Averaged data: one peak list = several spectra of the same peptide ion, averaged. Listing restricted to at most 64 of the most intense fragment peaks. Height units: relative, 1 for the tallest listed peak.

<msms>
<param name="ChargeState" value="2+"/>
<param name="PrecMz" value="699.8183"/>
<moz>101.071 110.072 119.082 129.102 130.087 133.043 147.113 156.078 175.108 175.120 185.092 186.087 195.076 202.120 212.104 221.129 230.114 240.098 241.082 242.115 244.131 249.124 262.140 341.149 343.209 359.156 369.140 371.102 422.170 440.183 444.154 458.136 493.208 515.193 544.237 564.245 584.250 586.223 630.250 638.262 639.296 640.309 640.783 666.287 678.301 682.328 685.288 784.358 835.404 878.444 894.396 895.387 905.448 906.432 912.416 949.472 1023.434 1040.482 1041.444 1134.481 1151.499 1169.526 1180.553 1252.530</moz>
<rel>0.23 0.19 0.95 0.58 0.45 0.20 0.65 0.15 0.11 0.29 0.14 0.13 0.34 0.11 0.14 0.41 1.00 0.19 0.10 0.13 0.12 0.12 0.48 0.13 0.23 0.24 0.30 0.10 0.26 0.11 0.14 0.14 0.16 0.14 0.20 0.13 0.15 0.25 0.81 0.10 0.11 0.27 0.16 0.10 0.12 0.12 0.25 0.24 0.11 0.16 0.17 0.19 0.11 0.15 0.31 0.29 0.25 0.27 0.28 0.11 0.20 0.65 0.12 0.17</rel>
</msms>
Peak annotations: 147.113 [y1], 444.154 [y3], 515.193 [y4], 586.223 [y5], 685.288 [y6], 784.358 [y7], 912.416 [y8], 1040.482 [y9], 1169.526 [y10], 230.114 [b2], 359.156 [b3], 1252.530 [b11], 129.102 [y1-H2O], 130.087 [y1-NH3], 894.396 [y8-H2O], 895.387 [y8-NH3], 1151.499 [y10-H2O], 640.783 [y11-NH3++], 212.104 [b2-H2O], 341.149 [b3-H2O], 202.120 [a2], 101.071 [Q immonium], 133.043 [C(cam) immonium]
Peptide candidates:
1. TQEQQVVAAC(+57.02)DK and a sodium ion in place of a proton (+21.982 Da), position not fixed by the fragments, 99%
Species: Escherichia coli

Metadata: Sample source (organism): Escherichia coli. The method of fragmentation was HCD.